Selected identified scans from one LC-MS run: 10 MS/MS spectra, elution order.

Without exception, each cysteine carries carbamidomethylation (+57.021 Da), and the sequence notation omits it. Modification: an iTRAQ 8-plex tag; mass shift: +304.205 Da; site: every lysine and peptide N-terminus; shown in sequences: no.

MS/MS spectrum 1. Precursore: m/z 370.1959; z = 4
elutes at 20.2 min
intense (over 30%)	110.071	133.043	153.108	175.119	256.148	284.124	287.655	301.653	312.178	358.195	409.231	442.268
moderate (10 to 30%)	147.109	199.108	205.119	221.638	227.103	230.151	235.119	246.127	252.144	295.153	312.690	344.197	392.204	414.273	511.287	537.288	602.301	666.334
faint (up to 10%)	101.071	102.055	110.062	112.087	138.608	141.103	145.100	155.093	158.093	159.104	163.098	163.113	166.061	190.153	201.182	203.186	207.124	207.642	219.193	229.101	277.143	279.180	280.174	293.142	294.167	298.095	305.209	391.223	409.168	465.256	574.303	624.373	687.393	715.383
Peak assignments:
y_1 +R: 175.119
y_2 +H: 312.178
y_3 +P: 409.231
y_3++: 205.119
y_5 +GA: 537.288
y_6 +E: 666.334
b_1 +H: 442.268
b_1++: 221.638
b_2 +C: 602.301
b_2++: 301.653
b_3 +L: 715.383
b_3++: 358.195
y_1-NH3: 158.093
y_2-H2O: 294.167
y_2-NH3: 295.153
y_3-NH3: 392.204
a_1: 414.273
a_2: 574.303
a_3: 687.393
internal-PE-CO: 199.108
internal-PH-CO: 207.124
internal-PE: 227.103
internal-PH: 235.119
internal-PEG: 284.124
immonium E: 102.055
immonium H: 110.071
immonium R-NH3: 112.087
immonium C(cam): 133.043
cleaved tag: 305.209
Possible identities:
  HCLPEGAPHR (confidence 0.99)

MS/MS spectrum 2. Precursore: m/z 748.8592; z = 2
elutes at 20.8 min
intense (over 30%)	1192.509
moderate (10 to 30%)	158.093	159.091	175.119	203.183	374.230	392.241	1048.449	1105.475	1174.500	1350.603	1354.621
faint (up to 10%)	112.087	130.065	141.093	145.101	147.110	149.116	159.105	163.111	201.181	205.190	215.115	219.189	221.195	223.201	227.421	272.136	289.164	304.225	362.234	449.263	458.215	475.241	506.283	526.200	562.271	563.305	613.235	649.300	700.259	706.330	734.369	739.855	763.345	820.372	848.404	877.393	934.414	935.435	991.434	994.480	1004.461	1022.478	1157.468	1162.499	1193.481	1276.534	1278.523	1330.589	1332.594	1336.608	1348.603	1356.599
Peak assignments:
y_1 +R: 175.119
y_3 +GG: 289.164
y_4 +W: 475.241
y_5 +S: 562.271
y_6 +S: 649.300
y_7 +G: 706.330
y_8 +G: 763.345
y_9 +G: 820.372
y_10 +G: 877.393
y_11 +G: 934.414
y_12 +G: 991.434
y_13 +G: 1048.449
y_14 +G: 1105.475
b_1 +S: 392.241
b_2 +G: 449.263
b_3 +G: 506.283
b_4 +G: 563.305
b_7 +GGG: 734.369
b_9 +GG: 848.404
b_10 +S: 935.435
b_11 +S: 1022.478
y_1-NH3: 158.093
y_2-NH3: 215.115
y_3-NH3: 272.136
y_4-NH3: 458.215
b_11-H2O: 1004.461
a_11: 994.480
precursor-H2O++: 739.855
immonium R-NH3: 112.087
immonium W: 159.091
Possible identities:
  SGGGGGGGGSSWGGR (confidence 0.99)

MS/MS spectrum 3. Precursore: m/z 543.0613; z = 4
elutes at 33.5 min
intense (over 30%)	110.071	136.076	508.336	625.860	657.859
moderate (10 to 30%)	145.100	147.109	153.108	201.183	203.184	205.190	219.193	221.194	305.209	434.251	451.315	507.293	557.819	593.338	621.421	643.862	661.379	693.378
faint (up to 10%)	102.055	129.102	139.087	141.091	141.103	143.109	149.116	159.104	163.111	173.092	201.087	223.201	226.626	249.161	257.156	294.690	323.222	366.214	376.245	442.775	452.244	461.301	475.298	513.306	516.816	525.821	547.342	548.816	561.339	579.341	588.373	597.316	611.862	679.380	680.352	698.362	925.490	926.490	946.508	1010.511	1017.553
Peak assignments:
y_1 +K: 451.315
y_2 +G: 508.336
y_3 +L: 621.421
b_1 +M(ox): 452.244
b_2++ +K: 442.775
b_3++ +E: 507.293
b_4++ +T: 557.819
b_5++ +A: 593.338
b_6++ +E: 657.859
b_7++ +A: 693.378
b_4-H2O++: 548.816
internal-TA: 173.092
internal-AE: 201.087
immonium E: 102.055
immonium Y: 136.076
cleaved tag: 305.209
Possible identities:
  M(ox)KETAEAYLGK (confidence 0.99)

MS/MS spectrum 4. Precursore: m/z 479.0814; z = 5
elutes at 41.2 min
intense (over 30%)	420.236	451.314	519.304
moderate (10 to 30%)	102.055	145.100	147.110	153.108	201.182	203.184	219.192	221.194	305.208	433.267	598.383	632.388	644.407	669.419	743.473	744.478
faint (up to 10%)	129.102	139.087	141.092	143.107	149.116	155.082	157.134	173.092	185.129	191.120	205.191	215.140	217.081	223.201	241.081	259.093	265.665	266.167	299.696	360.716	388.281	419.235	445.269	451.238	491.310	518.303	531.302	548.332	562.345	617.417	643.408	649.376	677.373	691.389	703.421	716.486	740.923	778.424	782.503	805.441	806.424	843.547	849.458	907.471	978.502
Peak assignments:
y_1 +K: 451.314
y_2 +F: 598.383
y_2++: 299.696
y_3 +A: 669.419
y_4 +I: 782.503
b_1 +D: 420.236
b_2 +V: 519.304
b_3 +I: 632.388
b_4 +A: 703.421
b_8++: 740.923
b_9++ +E: 805.441
a_2: 491.310
internal-AT-H2O: 155.082
internal-IA-CO: 157.134
internal-AT: 173.092
internal-IA: 185.129
internal-TD: 217.081
internal-EE-H2O: 241.081
internal-EE: 259.093
internal-DK: 548.332
internal-KE: 562.345
internal-TDK: 649.376
internal-DKE: 677.373
internal-KEE: 691.389
internal-TDKE: 778.424
immonium E: 102.055
cleaved tag: 305.208
Possible identities:
  DVIATDKEEIAFK (confidence 0.99)

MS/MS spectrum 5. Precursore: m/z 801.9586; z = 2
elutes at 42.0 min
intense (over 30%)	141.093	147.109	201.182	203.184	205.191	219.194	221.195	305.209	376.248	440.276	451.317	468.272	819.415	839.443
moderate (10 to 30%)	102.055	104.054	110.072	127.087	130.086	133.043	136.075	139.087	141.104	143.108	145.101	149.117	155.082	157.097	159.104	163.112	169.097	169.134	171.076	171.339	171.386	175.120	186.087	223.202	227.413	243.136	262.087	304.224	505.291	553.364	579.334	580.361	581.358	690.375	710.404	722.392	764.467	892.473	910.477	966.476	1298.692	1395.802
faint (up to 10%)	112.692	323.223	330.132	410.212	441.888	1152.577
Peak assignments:
y_1 +K: 451.317
y_2 +E: 580.361
y_4 +AI: 764.467
b_1 +Y: 468.272
b_2 +I: 581.358
b_3 +E: 710.404
b_4 +E: 839.443
b_5 +A: 910.477
b_5-H2O: 892.473
a_1: 440.276
a_2: 553.364
immonium E: 102.055
immonium Y: 136.075
cleaved tag: 305.209
Possible identities:
  YIEEAIEK (confidence 0.99)

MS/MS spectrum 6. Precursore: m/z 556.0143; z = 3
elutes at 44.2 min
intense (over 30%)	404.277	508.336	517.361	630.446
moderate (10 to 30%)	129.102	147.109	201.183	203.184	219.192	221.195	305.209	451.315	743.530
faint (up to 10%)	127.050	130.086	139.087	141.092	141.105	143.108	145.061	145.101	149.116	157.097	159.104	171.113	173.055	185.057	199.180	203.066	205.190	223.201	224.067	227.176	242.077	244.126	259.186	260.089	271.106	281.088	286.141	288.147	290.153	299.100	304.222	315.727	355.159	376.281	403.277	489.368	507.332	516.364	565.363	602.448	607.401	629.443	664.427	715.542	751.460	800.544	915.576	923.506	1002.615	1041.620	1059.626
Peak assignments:
y_1 +K: 451.315
y_2 +G: 508.336
y_3 +V: 607.401
y_4 +G: 664.427
y_5 +S: 751.460
y_7 +GD: 923.506
b_1 +V: 404.277
b_2 +I: 517.361
b_3 +I: 630.446
b_4 +L: 743.530
b_5 +G: 800.544
b_6 +D: 915.576
b_7 +S: 1002.615
b_8 +G: 1059.626
b_8-H2O: 1041.620
a_1: 376.281
a_2: 489.368
a_3: 602.448
internal-SG-H2O: 127.050
internal-GV-CO: 129.102
internal-SG: 145.061
internal-GV: 157.097
internal-LG: 171.113
internal-GD: 173.055
internal-II-CO: 199.180
internal-DS: 203.066
internal-II: 227.176
internal-GDS-H2O: 242.077
internal-SGV: 244.126
internal-GDS: 260.089
internal-LGD: 286.141
cleaved tag: 305.209
Possible identities:
  VIILGDSGVGK (confidence 0.99)

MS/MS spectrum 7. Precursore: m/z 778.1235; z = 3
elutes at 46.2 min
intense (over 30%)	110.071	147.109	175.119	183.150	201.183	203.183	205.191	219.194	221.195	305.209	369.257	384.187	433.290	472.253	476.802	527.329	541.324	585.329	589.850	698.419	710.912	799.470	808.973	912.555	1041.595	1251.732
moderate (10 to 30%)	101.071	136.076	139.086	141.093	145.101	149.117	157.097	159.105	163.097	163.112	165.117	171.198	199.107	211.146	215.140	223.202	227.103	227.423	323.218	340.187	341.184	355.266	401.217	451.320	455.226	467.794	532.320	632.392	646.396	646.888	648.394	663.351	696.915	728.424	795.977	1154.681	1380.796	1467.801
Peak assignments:
y_1 +R: 175.119
y_3 +PE: 401.217
y_4 +A: 472.253
y_5 +L: 585.329
y_6 +L: 698.419
y_7 +T: 799.470
y_8 +I: 912.555
y_9 +E: 1041.595
y_10 +L: 1154.681
y_11 +P: 1251.732
y_12 +E: 1380.796
y_13 +S: 1467.801
b_1++ +K: 369.257
b_2++ +Q: 433.290
b_3++ +S: 476.802
b_4++ +E: 541.324
b_5++ +P: 589.850
b_6++ +L: 646.396
b_7++ +E: 710.912
y_3-NH3: 384.187
y_4-NH3: 455.226
b_3-H2O++: 467.794
b_4-H2O++: 532.320
b_9-H2O++: 808.973
internal-PL-CO: 183.150
internal-EP-CO: 199.107
internal-PL: 211.146
internal-IT: 215.140
internal-EP: 227.103
internal-EPL: 340.187
immonium Q: 101.071
Possible identities:
  KQSEPLEITLLAPER (confidence 0.99)

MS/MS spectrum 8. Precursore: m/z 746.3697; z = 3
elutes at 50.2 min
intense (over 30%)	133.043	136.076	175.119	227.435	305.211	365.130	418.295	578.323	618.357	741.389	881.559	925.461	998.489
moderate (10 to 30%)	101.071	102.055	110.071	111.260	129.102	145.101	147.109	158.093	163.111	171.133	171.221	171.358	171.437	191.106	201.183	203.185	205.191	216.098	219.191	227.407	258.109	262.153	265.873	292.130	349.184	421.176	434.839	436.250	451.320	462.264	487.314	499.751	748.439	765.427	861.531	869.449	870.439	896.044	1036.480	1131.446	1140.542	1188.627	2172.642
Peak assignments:
y_1 +R: 175.119
y_2 +S: 262.153
y_3 +S: 349.184
y_4 +L: 462.264
y_6 +GV: 618.357
y_7 +F: 765.427
y_8 +C: 925.461
y_10 +SQ: 1140.542
b_1 +I: 418.295
b_2 +C: 578.323
b_3 +Y: 741.389
b_4 +Q: 869.449
b_5 +E: 998.489
y_1-NH3: 158.093
y_9-NH3: 1036.480
internal-SQ: 216.098
internal-QE: 258.109
internal-YQ: 292.130
internal-CFG: 365.130
immonium Q: 101.071
immonium E: 102.055
immonium C(cam): 133.043
immonium Y: 136.076
cleaved tag: 305.211
Possible identities:
  ICYQEVSQCFGVLSSR (confidence 0.99)

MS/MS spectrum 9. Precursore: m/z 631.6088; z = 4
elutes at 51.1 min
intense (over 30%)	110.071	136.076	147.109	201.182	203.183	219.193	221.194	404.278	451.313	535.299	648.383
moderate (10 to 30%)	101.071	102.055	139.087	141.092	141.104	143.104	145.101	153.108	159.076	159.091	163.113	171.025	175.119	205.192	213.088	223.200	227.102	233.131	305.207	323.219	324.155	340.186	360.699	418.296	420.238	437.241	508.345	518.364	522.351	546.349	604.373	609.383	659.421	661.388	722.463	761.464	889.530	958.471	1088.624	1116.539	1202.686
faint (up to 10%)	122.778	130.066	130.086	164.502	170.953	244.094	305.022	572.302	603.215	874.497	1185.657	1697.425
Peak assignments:
y_1 +K: 451.313
y_2 +A: 522.351
y_3 +S: 609.383
y_4 +L: 722.463
y_9++: 661.388
b_2 +TE: 535.299
b_3 +L: 648.383
b_4 +L: 761.464
b_5 +Q: 889.530
b_7 +AQ: 1088.624
b_8 +N: 1202.686
b_8-NH3: 1185.657
internal-PPE: 324.155
internal-PEL: 340.186
immonium Q: 101.071
immonium E: 102.055
immonium Y: 136.076
Possible identities:
  TELLQAQNPPELYLSAK (confidence 0.99)

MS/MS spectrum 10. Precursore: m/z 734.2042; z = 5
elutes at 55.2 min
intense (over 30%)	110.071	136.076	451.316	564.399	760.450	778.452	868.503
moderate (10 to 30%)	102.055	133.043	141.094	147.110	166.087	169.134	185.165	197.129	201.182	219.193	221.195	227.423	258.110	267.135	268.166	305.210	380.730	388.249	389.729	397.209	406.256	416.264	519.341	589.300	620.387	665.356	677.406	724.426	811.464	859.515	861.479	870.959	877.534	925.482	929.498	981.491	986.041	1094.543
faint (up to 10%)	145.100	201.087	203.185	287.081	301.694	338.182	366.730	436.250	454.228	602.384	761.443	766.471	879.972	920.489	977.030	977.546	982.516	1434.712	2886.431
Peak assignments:
y_1 +K: 451.316
y_2 +I: 564.399
y_3 +C: 724.426
y_4 +S: 811.464
y_5 +G: 868.503
b_1 +T: 406.256
b_2 +L: 519.341
b_3 +T: 620.387
b_4 +G: 677.406
b_5 +T: 778.452
b_6 +V: 877.534
b_15++: 879.972
b_16++ +V: 929.498
b_17++ +I: 986.041
b_3-H2O: 602.384
b_5-H2O: 760.450
b_6-H2O: 859.515
b_15-H2O++: 870.959
b_16-H2O++: 920.489
b_17-H2O++: 977.030
internal-PV-CO: 169.134
internal-PV: 197.129
internal-AE: 201.087
internal-PVA: 268.166
internal-VTH: 338.182
internal-PVAE: 397.209
internal-PVAEG: 454.228
immonium E: 102.055
immonium H: 110.071
immonium C(cam): 133.043
immonium Y: 136.076
cleaved tag: 305.210
Possible identities:
  TLTGTVIDSGDGVTHVIPVAEGYVIGSCIK (confidence 0.90)

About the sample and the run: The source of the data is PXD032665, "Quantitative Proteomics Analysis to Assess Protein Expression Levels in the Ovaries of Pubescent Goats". This one is from Capra hircus. Experimental condition: strain: Anhui white goat; material: ovary; itraq mix: prepubertal and pubertal ovaries. Digestion protease: trypsin. The peptides were measured on Q Exactive HF.